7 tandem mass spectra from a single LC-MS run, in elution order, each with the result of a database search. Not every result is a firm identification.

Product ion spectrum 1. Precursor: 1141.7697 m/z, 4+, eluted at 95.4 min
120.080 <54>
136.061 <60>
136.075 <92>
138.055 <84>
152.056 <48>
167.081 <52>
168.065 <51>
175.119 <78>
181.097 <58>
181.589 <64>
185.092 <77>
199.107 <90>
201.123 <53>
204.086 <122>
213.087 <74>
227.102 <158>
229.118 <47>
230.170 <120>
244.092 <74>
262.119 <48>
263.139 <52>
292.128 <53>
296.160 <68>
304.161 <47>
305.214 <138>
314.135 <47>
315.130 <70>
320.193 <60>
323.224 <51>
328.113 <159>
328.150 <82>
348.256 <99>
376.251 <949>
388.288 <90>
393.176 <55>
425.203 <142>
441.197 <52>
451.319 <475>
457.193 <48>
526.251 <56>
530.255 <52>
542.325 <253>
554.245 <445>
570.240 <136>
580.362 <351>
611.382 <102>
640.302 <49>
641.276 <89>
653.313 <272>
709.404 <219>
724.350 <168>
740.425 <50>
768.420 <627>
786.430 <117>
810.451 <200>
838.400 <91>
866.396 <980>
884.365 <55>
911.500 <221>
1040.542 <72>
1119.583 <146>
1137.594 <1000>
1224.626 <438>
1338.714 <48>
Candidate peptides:
- [+304.2071]-APS[+79.9663]PEPPTEEVAAETNST[+79.9663]PDDLEAQDALSPETTEEK[+304.2071] (40%)
- [+304.2071]-APS[+79.9663]PEPPTEEVAAETNS[+79.9663]TPDDLEAQDALSPETTEEK[+304.2071] (20%)
- [+304.2071]-APS[+79.9663]PEPPT[+79.9663]EEVAAETNSTPDDLEAQDALSPETTEEK[+304.2071] (15%)
- [+304.2071]-APS[+79.9663]PEPPTEEVAAET[+79.9663]NSTPDDLEAQDALSPETTEEK[+304.2071] (10%)
Assignments for the first candidate:
120.080 <54> "?"
136.061 <60> "?"
136.075 <92> "?"
138.055 <84> "?"
152.056 <48> "?"
167.081 <52> "internal SP-H2O"
168.065 <51> "?"
175.119 <78> "?"
181.097 <58> "internal PT-H2O"
181.589 <64> "?"
185.092 <77> "internal SP"
199.107 <90> "internal PT"
201.123 <53> "internal LS"
204.086 <122> "?"
213.087 <74> "internal PD"
227.102 <158> "internal PE"
229.118 <47> "internal EV"
230.170 <120> "?"
244.092 <74> "internal QD"
262.119 <48> "?"
263.139 <52> "?"
292.128 <53> "?"
296.160 <68> "internal PPT"
304.161 <47> "?"
305.214 <138> "tag ion"
314.135 <47> "internal SPE"
315.130 <70> "internal AQD"
320.193 <60> "?"
323.224 <51> "?"
328.113 <159> "internal PDD"
328.150 <82> "internal PTE"
348.256 <99> "a1"
376.251 <949> "b1"
388.288 <90> "?"
393.176 <55> "?"
425.203 <142> "internal EPPT"
441.197 <52> "internal PDDL"
451.319 <475> "y1"
457.193 <48> "internal PTEE"
526.251 <56> "?"
530.255 <52> "?"
542.325 <253> "b3-H3PO4"
554.245 <445> "internal PPTEE"
570.240 <136> "internal PDDLE"
580.362 <351> "y2"
611.382 <102> "?"
640.302 <49> "b3"
641.276 <89> "internal PDDLEA"
653.313 <272> "internal PPTEEV"
709.404 <219> "y3"
724.350 <168> "?"
740.425 <50> "?"
768.420 <627> "b5-H3PO4"
786.430 <117> "?"
810.451 <200> "y4"
838.400 <91> "a5"
866.396 <980> "b5"
884.365 <55> "?"
911.500 <221> "y5"
1040.542 <72> "y6"
1119.583 <146> "y7-H2O"
1137.594 <1000> "y7"
1224.626 <438> "y8"
1338.714 <48> "?"

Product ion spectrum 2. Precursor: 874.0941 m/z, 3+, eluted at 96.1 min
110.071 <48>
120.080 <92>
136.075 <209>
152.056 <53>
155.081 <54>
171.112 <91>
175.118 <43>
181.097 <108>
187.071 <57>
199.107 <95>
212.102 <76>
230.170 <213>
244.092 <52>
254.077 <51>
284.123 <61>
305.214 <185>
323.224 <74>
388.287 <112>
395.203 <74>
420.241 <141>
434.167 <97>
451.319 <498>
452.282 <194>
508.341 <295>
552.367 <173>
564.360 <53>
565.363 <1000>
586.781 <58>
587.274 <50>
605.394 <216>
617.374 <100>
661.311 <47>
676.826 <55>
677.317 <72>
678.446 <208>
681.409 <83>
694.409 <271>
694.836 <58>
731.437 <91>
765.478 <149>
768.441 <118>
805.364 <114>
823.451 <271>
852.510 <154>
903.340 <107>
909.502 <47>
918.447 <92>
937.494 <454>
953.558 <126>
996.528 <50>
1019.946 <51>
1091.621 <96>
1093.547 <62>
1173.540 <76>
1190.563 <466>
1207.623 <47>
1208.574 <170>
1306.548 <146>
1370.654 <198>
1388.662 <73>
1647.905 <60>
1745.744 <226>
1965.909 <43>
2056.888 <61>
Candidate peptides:
- [+304.2071]-FLEENSS[+79.9663]DPTYTSSLGGK[+304.2071] (55%)
- [+304.2071]-FLEENS[+79.9663]SDPTYTSSLGGK[+304.2071] (40%)
Assignments for the first candidate:
110.071 <48> "?"
120.080 <92> "imm(F)"
136.075 <209> "imm(Y)"
152.056 <53> "?"
155.081 <54> "?"
171.112 <91> "internal LG"
175.118 <43> "?"
181.097 <108> "internal PT-H2O"
187.071 <57> "?"
199.107 <95> "internal PT"
212.102 <76> "?"
230.170 <213> "?"
244.092 <52> "internal EN"
254.077 <51> "?"
284.123 <61> "?"
305.214 <185> "tag ion"
323.224 <74> "?"
388.287 <112> "?"
395.203 <74> "?"
420.241 <141> "?"
434.167 <97> "?"
451.319 <498> "y1"
452.282 <194> "b1"
508.341 <295> "y2"
552.367 <173> "?"
564.360 <53> "?"
565.363 <1000> "b2"
586.781 <58> "?"
587.274 <50> "?"
605.394 <216> "?"
617.374 <100> "?"
661.311 <47> "?"
676.826 <55> "?"
677.317 <72> "?"
678.446 <208> "y4"
681.409 <83> "?"
694.409 <271> "b3"
694.836 <58> "?"
731.437 <91> "?"
765.478 <149> "y5"
768.441 <118> "?"
805.364 <114> "?"
823.451 <271> "b4"
852.510 <154> "y6"
903.340 <107> "?"
909.502 <47> "a5"
918.447 <92> "?"
937.494 <454> "b5"
953.558 <126> "y7"
996.528 <50> "?"
1019.946 <51> "y16-NH3(2+)"
1091.621 <96> "?"
1093.547 <62> "b7-H3PO4"
1173.540 <76> "?"
1190.563 <466> "?"
1207.623 <47> "?"
1208.574 <170> "b8-H3PO4"
1306.548 <146> "b8"
1370.654 <198> "?"
1388.662 <73> "?"
1647.905 <60> "?"
1745.744 <226> "?"
1965.909 <43> "?"
2056.888 <61> "?"

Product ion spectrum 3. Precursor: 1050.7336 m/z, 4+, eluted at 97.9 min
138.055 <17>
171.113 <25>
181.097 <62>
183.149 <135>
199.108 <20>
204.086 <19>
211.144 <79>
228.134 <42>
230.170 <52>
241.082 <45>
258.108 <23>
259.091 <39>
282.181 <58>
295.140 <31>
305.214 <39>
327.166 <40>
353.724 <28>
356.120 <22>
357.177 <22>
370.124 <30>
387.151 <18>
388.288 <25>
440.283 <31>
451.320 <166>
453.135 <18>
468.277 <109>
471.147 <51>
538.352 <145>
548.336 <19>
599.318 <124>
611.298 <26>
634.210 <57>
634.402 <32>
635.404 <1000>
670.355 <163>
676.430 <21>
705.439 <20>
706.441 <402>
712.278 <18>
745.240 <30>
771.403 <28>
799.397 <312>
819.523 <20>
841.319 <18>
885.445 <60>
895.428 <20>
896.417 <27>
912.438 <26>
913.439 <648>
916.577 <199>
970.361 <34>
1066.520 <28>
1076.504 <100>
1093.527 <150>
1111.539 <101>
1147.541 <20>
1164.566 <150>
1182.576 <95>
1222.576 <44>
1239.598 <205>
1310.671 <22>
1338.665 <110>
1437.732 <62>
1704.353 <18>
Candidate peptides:
- [+304.2071]-YMAENPTAGVVQEEEEDNLEYDS[+79.9663]DGNPIAPSK[+304.2071] (75%)
- [+304.2071]-YMAENPTAGVVQEEEEDNLEY[+79.9663]DSDGNPIAPSK[+304.2071] (25%)
Assignments for the first candidate:
138.055 <17> "?"
171.113 <25> "internal PT-CO"
181.097 <62> "internal PT-H2O"
183.149 <135> "internal PI-CO"
199.108 <20> "internal PT"
204.086 <19> "?"
211.144 <79> "internal PI"
228.134 <42> "internal VQ"
230.170 <52> "?"
241.082 <45> "internal EE-H2O"
258.108 <23> "internal QE"
259.091 <39> "internal EE"
282.181 <58> "internal PIA"
295.140 <31> "?"
305.214 <39> "tag ion"
327.166 <40> "internal PTAG"
353.724 <28> "y4(2+)"
356.120 <22> "?"
357.177 <22> "internal VQE"
370.124 <30> "?"
387.151 <18> "internal QEE"
388.288 <25> "?"
440.283 <31> "a1"
451.320 <166> "y1"
453.135 <18> "?"
468.277 <109> "b1"
471.147 <51> "?"
538.352 <145> "y2"
548.336 <19> "?"
599.318 <124> "b2"
611.298 <26> "?"
634.210 <57> "?"
634.402 <32> "?"
635.404 <1000> "y3"
670.355 <163> "b3"
676.430 <21> "?"
705.439 <20> "?"
706.441 <402> "y4"
712.278 <18> "?"
745.240 <30> "?"
771.403 <28> "a4"
799.397 <312> "b4"
819.523 <20> "y5"
841.319 <18> "?"
885.445 <60> "a5"
895.428 <20> "b5-H2O"
896.417 <27> "b5-NH3"
912.438 <26> "?"
913.439 <648> "b5"
916.577 <199> "y6"
970.361 <34> "?"
1066.520 <28> "?"
1076.504 <100> "?"
1093.527 <150> "b7-H2O"
1111.539 <101> "b7"
1147.541 <20> "?"
1164.566 <150> "b8-H2O"
1182.576 <95> "b8"
1222.576 <44> "b9-NH3"
1239.598 <205> "b9"
1310.671 <22> "a10"
1338.665 <110> "b10"
1437.732 <62> "b11"
1704.353 <18> "?"

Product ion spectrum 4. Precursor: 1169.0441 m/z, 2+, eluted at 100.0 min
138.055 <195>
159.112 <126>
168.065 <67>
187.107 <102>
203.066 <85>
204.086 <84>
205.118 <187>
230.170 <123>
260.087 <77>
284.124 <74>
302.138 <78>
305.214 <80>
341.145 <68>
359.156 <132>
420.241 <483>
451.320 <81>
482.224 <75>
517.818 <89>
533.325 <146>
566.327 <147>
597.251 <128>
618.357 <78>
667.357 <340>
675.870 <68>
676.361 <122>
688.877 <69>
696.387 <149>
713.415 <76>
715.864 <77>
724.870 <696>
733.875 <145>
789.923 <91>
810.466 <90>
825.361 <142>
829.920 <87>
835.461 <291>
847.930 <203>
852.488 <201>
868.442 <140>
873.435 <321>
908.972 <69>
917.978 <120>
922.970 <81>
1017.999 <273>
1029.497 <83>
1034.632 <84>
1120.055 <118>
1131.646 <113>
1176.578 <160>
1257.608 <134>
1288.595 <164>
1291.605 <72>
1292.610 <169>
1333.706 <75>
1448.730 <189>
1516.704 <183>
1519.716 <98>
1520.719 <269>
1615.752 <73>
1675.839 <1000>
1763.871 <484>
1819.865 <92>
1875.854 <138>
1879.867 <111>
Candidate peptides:
- [+304.2071]-DLYRPLS[+79.9663]SDDLDSVGDSV (90%)
- [+304.2071]-DLYRPLSSDDLDS[+79.9663]VGDSV (5%)
Modified residues: a TMTpro tag on the N-terminus and phosphorylation on S7 | Calculated mass: 2336.0746 Da
Assignments for the first candidate:
138.055 <195> "?"
159.112 <126> "?"
168.065 <67> "?"
187.107 <102> "y2-H2O"
203.066 <85> "internal SD"
204.086 <84> "?"
205.118 <187> "y2"
230.170 <123> "?"
260.087 <77> "internal GDS"
284.124 <74> "?"
302.138 <78> "y3-H2O"
305.214 <80> "tag ion"
341.145 <68> "?"
359.156 <132> "y4-H2O"
420.241 <483> "b1"
451.320 <81> "?"
482.224 <75> "?"
517.818 <89> "?"
533.325 <146> "b2"
566.327 <147> "?"
597.251 <128> "?"
618.357 <78> "?"
667.357 <340> "b9-H3PO4(2+)"
675.870 <68> "?"
676.361 <122> "?"
688.877 <69> "?"
696.387 <149> "b3"
713.415 <76> "?"
715.864 <77> "?"
724.870 <696> "b10-H3PO4(2+)"
733.875 <145> "?"
789.923 <91> "?"
810.466 <90> "?"
825.361 <142> "?"
829.920 <87> "?"
835.461 <291> "b4-NH3"
847.930 <203> "?"
852.488 <201> "b4"
868.442 <140> "?"
873.435 <321> "?"
908.972 <69> "?"
917.978 <120> "?"
922.970 <81> "?"
1017.999 <273> "b16-H3PO4(2+)"
1029.497 <83> "?"
1034.632 <84> "?"
1120.055 <118> "prec-H3PO4(2+)"
1131.646 <113> "b7-H3PO4"
1176.578 <160> "?"
1257.608 <134> "?"
1288.595 <164> "?"
1291.605 <72> "?"
1292.610 <169> "?"
1333.706 <75> "b9-H3PO4"
1448.730 <189> "b10-H3PO4"
1516.704 <183> "?"
1519.716 <98> "?"
1520.719 <269> "?"
1615.752 <73> "?"
1675.839 <1000> "?"
1763.871 <484> "b13-H3PO4"
1819.865 <92> "y17-H3PO4"
1875.854 <138> "?"
1879.867 <111> "?"

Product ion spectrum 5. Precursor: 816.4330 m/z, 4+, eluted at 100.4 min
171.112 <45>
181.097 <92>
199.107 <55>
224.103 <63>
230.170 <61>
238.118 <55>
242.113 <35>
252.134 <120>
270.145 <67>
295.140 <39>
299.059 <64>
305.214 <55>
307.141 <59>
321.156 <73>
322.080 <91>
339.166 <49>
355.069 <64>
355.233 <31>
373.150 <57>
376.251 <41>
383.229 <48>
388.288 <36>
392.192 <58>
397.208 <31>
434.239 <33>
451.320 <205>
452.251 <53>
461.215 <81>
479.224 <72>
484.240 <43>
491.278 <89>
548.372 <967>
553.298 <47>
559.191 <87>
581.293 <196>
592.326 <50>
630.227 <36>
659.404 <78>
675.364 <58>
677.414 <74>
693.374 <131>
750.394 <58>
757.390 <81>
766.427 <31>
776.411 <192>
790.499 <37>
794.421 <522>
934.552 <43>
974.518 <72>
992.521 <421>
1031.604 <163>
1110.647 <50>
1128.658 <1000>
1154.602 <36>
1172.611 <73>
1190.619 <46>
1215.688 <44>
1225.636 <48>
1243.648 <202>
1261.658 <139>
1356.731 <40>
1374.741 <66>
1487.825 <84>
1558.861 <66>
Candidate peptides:
- [+304.2071]-ADTTTPTPTAILAPGS[+79.9663]PASPPGSLEPK[+304.2071] (95%)
Modified residues: a TMTpro tag on the N-terminus, phosphorylation on S16 and a TMTpro tag on K27 | Calculated mass: 3261.7031 Da
Assignments:
171.112 <45> "internal TP-CO"
181.097 <92> "internal TP-H2O"
199.107 <55> "internal TP"
224.103 <63> "internal PGS-H2O"
230.170 <61> "?"
238.118 <55> "?"
242.113 <35> "internal PGS"
252.134 <120> "internal PPG"
270.145 <67> "internal PTA"
295.140 <39> "?"
299.059 <64> "?"
305.214 <55> "tag ion"
307.141 <59> "?"
321.156 <73> "?"
322.080 <91> "internal PGS[+79.9663]"
339.166 <49> "internal SPPG"
355.069 <64> "?"
355.233 <31> "?"
373.150 <57> "?"
376.251 <41> "b1"
383.229 <48> "internal PTAI"
388.288 <36> "?"
392.192 <58> "?"
397.208 <31> "internal TPTP"
434.239 <33> "?"
451.320 <205> "y1"
452.251 <53> "internal PPGSL"
461.215 <81> "?"
479.224 <72> "?"
484.240 <43> "internal PGSLE"
491.278 <89> "b2"
548.372 <967> "y2"
553.298 <47> "?"
559.191 <87> "?"
581.293 <196> "internal PPGSLE"
592.326 <50> "b3"
630.227 <36> "?"
659.404 <78> "y3-H2O"
675.364 <58> "b4-H2O"
677.414 <74> "y3"
693.374 <131> "b4"
750.394 <58> "?"
757.390 <81> "?"
766.427 <31> "a5"
776.411 <192> "b5-H2O"
790.499 <37> "y4"
794.421 <522> "b5"
934.552 <43> "y6"
974.518 <72> "b7-H2O"
992.521 <421> "b7"
1031.604 <163> "y7"
1110.647 <50> "y8-H2O"
1128.658 <1000> "y8"
1154.602 <36> "?"
1172.611 <73> "b9-H2O"
1190.619 <46> "b9"
1215.688 <44> "y9"
1225.636 <48> "?"
1243.648 <202> "b10-H2O"
1261.658 <139> "b10"
1356.731 <40> "b11-H2O"
1374.741 <66> "b11"
1487.825 <84> "b12"
1558.861 <66> "b13"

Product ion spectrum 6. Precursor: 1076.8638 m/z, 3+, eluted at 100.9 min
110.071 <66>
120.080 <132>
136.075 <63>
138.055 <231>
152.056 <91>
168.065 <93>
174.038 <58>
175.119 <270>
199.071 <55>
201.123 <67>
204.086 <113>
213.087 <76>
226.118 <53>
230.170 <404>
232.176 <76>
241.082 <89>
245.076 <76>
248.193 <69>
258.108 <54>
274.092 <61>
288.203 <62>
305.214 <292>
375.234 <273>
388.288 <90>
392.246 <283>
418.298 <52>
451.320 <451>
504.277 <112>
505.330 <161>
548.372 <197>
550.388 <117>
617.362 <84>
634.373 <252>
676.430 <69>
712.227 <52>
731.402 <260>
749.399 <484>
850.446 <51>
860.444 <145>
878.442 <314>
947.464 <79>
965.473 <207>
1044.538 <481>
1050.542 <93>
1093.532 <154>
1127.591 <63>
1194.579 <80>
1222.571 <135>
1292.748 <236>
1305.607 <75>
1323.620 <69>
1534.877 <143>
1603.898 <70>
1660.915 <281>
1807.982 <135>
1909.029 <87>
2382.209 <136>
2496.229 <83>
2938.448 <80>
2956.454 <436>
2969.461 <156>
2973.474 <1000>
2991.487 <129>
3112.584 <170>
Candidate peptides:
- [+304.2071]-SLEDESQETFGS[+79.9663]LEK[+304.2071]ENLESLR (99%)
Modified residues: a TMTpro tag on the N-terminus, phosphorylation on S12 and a TMTpro tag on K15 | Calculated mass: 3227.5732 Da
Assignments:
110.071 <66> "?"
120.080 <132> "imm(F)"
136.075 <63> "?"
138.055 <231> "?"
152.056 <91> "?"
168.065 <93> "?"
174.038 <58> "?"
175.119 <270> "y1"
199.071 <55> "?"
201.123 <67> "internal SL"
204.086 <113> "?"
213.087 <76> "?"
226.118 <53> "?"
230.170 <404> "?"
232.176 <76> "?"
241.082 <89> "?"
245.076 <76> "internal ED"
248.193 <69> "?"
258.108 <54> "internal QE"
274.092 <61> "?"
288.203 <62> "y2"
305.214 <292> "tag ion"
375.234 <273> "y3"
388.288 <90> "?"
392.246 <283> "b1"
418.298 <52> "?"
451.320 <451> "?"
504.277 <112> "y4"
505.330 <161> "b2"
548.372 <197> "?"
550.388 <117> "?"
617.362 <84> "y5"
634.373 <252> "b3"
676.430 <69> "?"
712.227 <52> "?"
731.402 <260> "y6"
749.399 <484> "b4"
850.446 <51> "a5"
860.444 <145> "y7"
878.442 <314> "b5"
947.464 <79> "b6-H2O"
965.473 <207> "b6"
1044.538 <481> "?"
1050.542 <93> "?"
1093.532 <154> "b7"
1127.591 <63> "?"
1194.579 <80> "a8"
1222.571 <135> "b8"
1292.748 <236> "y8"
1305.607 <75> "b9-H2O"
1323.620 <69> "b9"
1534.877 <143> "y10"
1603.898 <70> "y11-H3PO4"
1660.915 <281> "y12-H3PO4"
1807.982 <135> "y13-H3PO4"
1909.029 <87> "y14-H3PO4"
2382.209 <136> "y18-H3PO4"
2496.229 <83> "?"
2938.448 <80> "?"
2956.454 <436> "?"
2969.461 <156> "?"
2973.474 <1000> "?"
2991.487 <129> "?"
3112.584 <170> "?"

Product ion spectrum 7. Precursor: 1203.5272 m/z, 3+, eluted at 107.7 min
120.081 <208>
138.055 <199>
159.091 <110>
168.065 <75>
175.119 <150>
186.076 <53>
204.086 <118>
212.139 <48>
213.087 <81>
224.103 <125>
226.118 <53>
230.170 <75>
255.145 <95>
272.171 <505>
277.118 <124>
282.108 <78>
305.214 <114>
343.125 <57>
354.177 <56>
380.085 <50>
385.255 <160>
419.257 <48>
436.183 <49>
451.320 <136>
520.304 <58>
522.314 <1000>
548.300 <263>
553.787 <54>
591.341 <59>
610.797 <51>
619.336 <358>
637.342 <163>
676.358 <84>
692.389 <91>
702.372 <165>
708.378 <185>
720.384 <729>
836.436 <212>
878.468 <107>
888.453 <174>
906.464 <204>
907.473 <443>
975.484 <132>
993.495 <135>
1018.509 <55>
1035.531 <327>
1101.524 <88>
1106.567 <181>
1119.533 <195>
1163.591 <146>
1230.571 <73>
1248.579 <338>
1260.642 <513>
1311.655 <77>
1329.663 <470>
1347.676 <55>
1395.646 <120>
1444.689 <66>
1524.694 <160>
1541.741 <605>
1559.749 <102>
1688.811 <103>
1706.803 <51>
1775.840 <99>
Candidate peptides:
- [+304.2071]-GGEATWSGS[+79.9663]EFEISFPDS[+79.9663]PGAQAQADHLPR (95%)
Modified residues: a TMTpro tag on the N-terminus, phosphorylation on S9 and phosphorylation on S18 | Calculated mass: 3607.5619 Da
Assignments:
120.081 <208> "imm(F)"
138.055 <199> "?"
159.091 <110> "imm(W)"
168.065 <75> "?"
175.119 <150> "y1"
186.076 <53> "?"
204.086 <118> "?"
212.139 <48> "?"
213.087 <81> "internal PD"
224.103 <125> "?"
226.118 <53> "internal PGA"
230.170 <75> "?"
255.145 <95> "y2-NH3"
272.171 <505> "y2"
277.118 <124> "internal EF"
282.108 <78> "?"
305.214 <114> "tag ion"
343.125 <57> "?"
354.177 <56> "internal PGAQ"
380.085 <50> "internal PDS[+79.9663]"
385.255 <160> "y3"
419.257 <48> "b2"
436.183 <49> "?"
451.320 <136> "?"
520.304 <58> "a3"
522.314 <1000> "y4"
548.300 <263> "b3"
553.787 <54> "y10(2+)"
591.341 <59> "a4"
610.797 <51> "?"
619.336 <358> "b4"
637.342 <163> "y5"
676.358 <84> "?"
692.389 <91> "a5"
702.372 <165> "b5-H2O"
708.378 <185> "y6"
720.384 <729> "b5"
836.436 <212> "y7"
878.468 <107> "a6"
888.453 <174> "b6-H2O"
906.464 <204> "b6"
907.473 <443> "y8"
975.484 <132> "b7-H2O"
993.495 <135> "b7"
1018.509 <55> "y9-NH3"
1035.531 <327> "y9"
1101.524 <88> "?"
1106.567 <181> "y10"
1119.533 <195> "b9-H3PO4"
1163.591 <146> "y11"
1230.571 <73> "?"
1248.579 <338> "b10-H3PO4"
1260.642 <513> "y12"
1311.655 <77> "?"
1329.663 <470> "y13-H3PO4"
1347.676 <55> "?"
1395.646 <120> "b11-H3PO4"
1444.689 <66> "y14-H3PO4"
1524.694 <160> "b12-H3PO4"
1541.741 <605> "y15-H3PO4"
1559.749 <102> "?"
1688.811 <103> "y16-H3PO4"
1706.803 <51> "?"
1775.840 <99> "y17-H3PO4"

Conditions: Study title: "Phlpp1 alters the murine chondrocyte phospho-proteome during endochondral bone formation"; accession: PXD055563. The sample derives from Mus musculus. Sample details: material: chondrocytes; extract: phosphopeptide enriched (Fe-NTA); fraction: 10. The protein sample was treated with trypsin for digestion. Recorded on Orbitrap Fusion Lumos.